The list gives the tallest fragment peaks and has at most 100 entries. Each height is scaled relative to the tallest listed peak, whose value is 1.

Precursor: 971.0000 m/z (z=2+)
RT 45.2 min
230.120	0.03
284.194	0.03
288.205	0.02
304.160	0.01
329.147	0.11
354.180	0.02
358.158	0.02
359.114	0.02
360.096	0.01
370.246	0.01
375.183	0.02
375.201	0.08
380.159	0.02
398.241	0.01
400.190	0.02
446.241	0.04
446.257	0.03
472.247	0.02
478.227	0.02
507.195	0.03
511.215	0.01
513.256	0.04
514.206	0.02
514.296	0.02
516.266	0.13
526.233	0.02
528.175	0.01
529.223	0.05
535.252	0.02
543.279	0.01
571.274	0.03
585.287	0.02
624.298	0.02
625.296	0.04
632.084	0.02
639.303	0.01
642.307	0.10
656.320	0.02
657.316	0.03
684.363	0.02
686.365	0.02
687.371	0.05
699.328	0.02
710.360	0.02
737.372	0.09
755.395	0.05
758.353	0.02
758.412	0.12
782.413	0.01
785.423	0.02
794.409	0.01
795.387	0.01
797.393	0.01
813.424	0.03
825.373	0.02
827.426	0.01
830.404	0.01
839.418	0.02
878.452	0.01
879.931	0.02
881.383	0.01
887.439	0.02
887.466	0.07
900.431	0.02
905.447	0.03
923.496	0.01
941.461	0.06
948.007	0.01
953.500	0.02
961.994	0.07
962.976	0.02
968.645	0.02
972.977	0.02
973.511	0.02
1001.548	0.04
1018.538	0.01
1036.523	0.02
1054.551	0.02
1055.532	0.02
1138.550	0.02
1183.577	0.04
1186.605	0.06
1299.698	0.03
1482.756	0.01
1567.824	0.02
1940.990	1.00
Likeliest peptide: IAVNDELGELEAGLAAAER [almost certain, 99%]
PTMs: none
Calculated monoisotopic mass: 1939.9851 Da
Explained intensity: 63%
Bond coverage: 11 of 18
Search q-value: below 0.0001
Source protein: Ribosomal RNA small subunit methyltransferase H (rsmH, B8H0A2)
Organism: Caulobacter vibrioides
Precursor neutral mass: 1939.985 Da
Fragment annotation:
1940.990  precursor
758.412  y8
329.147  int. VND
642.307  b6
737.372  b7-H2O
375.201  y3
887.466  y9
961.994  precursor-H2O^2+
1186.605  y12
941.461  b9
755.395  b7
687.371  y7
446.241  y4
1183.577  b11
284.194  b3
905.447  y18-H2O^2+
1299.698  y13
585.287  y12-NH3^2+
1054.551  b10
624.298  b6-H2O
1036.523  b10-H2O
794.409  b8-H2O
370.246  a4
398.241  b4
795.387  b8-NH3
304.160  y2

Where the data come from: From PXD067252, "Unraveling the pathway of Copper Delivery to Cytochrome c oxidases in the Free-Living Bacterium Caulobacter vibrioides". Organism: Caulobacter vibrioides NA1000. Enzyme used for proteolysis: trypsin. Mass spectrometer: timsTOF Pro.